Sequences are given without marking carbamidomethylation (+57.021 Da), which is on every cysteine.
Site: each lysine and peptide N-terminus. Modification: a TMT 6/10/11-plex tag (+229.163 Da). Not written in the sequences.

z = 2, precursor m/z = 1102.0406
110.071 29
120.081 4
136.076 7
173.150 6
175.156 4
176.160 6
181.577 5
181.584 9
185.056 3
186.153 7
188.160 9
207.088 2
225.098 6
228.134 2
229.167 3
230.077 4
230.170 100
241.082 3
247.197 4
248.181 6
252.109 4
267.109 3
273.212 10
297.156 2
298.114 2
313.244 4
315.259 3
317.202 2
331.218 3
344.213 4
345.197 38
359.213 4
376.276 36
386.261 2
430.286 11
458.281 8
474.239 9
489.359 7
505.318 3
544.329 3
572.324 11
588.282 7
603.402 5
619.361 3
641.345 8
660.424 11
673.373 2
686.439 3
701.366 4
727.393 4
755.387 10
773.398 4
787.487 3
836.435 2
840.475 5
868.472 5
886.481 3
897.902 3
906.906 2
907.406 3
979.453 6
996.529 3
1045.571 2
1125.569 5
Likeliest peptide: DINS(+79.97)NIQEETM(+15.99)NIK
Confidence: 0.65
Not ruled out: DINSNIQEET(+79.97)M(+15.99)NIK, 0.35
What each peak is, assuming the first:
110.071 29 none
120.081 4 none
136.076 7 none
173.150 6 none
175.156 4 none
176.160 6 none
181.577 5 none
181.584 9 none
185.056 3 none
186.153 7 none
188.160 9 none
207.088 2 none
225.098 6 none
228.134 2 none
229.167 3 none
230.077 4 none
230.170 100 whole tag
241.082 3 none
247.197 4 none
248.181 6 none
252.109 4 none
267.109 3 none
273.212 10 none
297.156 2 none
298.114 2 none
313.244 4 none
315.259 3 none
317.202 2 a(1)
331.218 3 none
344.213 4 none
345.197 38 b(1)
359.213 4 none
376.276 36 y(1)
386.261 2 none
430.286 11 a(2)
458.281 8 b(2)
474.239 9 none
489.359 7 y(2)
505.318 3 none
544.329 3 a(3)
572.324 11 b(3)
588.282 7 none
603.402 5 y(3)
619.361 3 none
641.345 8 b(4)-H3PO4
660.424 11 none
673.373 2 none
686.439 3 y(4)-CH4SO
701.366 4 none
727.393 4 none
755.387 10 b(5)-H3PO4
773.398 4 none
787.487 3 y(5)-CH4SO
836.435 2 none
840.475 5 none
868.472 5 b(6)-H3PO4
886.481 3 none
897.902 3 none
906.906 2 none
907.406 3 none
979.453 6 none
996.529 3 b(7)-H3PO4
1045.571 2 y(7)-CH4SO
1125.569 5 b(8)-H3PO4

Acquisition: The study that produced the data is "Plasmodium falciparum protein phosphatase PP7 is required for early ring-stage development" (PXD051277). Biological source: Plasmodium falciparum 3D7. Conditions of this sample: strain: 3D7 DiCre PP7-HA:loxP; material: schizonts (saponin-lysed parasite pellet); medium: RPMI 1640 with Albumax II in human erythrocytes; extract: SMOAC phosphopeptide enrichment, basic reversed-phase fractionation; tmt channels: vehicle (DMSO) vs rapamycin-induced PP7 disruption, 5 each; fraction: fraction 4. Proteins were cut into peptides with trypsin. How were the spectra acquired? On Orbitrap Eclipse, using HCD.